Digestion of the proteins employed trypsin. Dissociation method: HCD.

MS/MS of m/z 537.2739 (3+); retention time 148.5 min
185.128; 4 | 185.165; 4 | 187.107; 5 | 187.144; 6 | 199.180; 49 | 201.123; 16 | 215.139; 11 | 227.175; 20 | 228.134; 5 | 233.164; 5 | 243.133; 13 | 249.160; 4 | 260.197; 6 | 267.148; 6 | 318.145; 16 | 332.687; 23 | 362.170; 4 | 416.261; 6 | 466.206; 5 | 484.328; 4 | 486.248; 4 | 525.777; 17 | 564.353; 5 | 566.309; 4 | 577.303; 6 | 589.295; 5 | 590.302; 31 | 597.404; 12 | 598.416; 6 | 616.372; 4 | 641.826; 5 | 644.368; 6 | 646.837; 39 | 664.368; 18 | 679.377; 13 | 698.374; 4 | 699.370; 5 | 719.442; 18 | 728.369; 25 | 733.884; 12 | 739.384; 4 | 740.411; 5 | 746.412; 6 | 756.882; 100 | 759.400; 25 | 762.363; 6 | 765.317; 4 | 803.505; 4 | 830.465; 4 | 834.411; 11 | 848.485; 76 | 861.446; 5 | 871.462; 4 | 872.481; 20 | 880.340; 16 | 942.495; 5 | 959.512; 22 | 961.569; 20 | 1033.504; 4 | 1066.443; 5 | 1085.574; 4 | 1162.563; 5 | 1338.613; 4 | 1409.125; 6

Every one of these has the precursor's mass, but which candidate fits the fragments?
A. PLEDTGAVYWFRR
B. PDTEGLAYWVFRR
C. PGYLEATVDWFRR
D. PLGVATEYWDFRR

Option: C; peptide: PGYLEATVDWFRR. Match counts for b and y ions: 3 for A, 2 for B, 8 for C and 1 for D.

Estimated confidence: confident
Labelled peaks: 664.368 = y4, 332.687 = y4^2, 525.777 = y8^2, 590.302 = y9^2 +E, 646.837 = y10^2 +L, 728.369 = y11^2 +Y, 756.882 = y12^2 +G, 318.145 = b3 +PGY, 762.363 = y5-NH3, 1162.563 = y9-NH3